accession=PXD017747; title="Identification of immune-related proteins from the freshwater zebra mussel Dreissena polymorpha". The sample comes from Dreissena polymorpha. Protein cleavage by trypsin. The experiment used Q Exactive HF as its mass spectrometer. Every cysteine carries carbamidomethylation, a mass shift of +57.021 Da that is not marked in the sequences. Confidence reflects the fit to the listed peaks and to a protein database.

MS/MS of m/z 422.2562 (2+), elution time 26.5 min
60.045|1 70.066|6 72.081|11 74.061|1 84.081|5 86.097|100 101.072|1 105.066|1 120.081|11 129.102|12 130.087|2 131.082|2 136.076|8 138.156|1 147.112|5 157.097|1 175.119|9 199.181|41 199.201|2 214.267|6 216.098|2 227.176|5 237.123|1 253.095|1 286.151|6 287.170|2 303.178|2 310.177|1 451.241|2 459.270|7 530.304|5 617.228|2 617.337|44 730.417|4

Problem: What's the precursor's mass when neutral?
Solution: 842.498 Da, obtained as 2 × (m/z − 1.00728).

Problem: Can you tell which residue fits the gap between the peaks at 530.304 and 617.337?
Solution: Between the peaks lies a gap of 87.033, matching serine (S), for which the residue mass is 87.032.

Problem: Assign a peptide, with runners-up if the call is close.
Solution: IISAGVQR
Probability: 0.99

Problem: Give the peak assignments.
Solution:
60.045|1[S immonium] 70.066|6[?] 72.081|11[V immonium] 74.061|1[?] 84.081|5[?] 86.097|100[L/I immonium] 101.072|1[Q immonium] 105.066|1[?] 120.081|11[?] 129.102|12[int GV-CO] 130.087|2[?] 131.082|2[?] 136.076|8[?] 138.156|1[?] 147.112|5[?] 157.097|1[int GV] 175.119|9[y1+] 199.181|41[a2+] 199.201|2[?] 214.267|6[?] 216.098|2[int SAG] 227.176|5[b2+] 237.123|1[?] 253.095|1[?] 286.151|6[y2-NH3+] 287.170|2[?] 303.178|2[y2+] 310.177|1[?] 451.241|2[?] 459.270|7[y4+] 530.304|5[y5+] 617.228|2[?] 617.337|44[y6+] 730.417|4[y7+]

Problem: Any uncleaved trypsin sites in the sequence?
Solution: It has none.

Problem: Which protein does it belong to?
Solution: ATP-dependent 6-phosphofructokinase (DPMN_022614, A0A9D4NMT4), residues 650 to 657.

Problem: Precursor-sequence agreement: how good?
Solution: Calculated m/z 422.2560 implies an error of +0.5 ppm.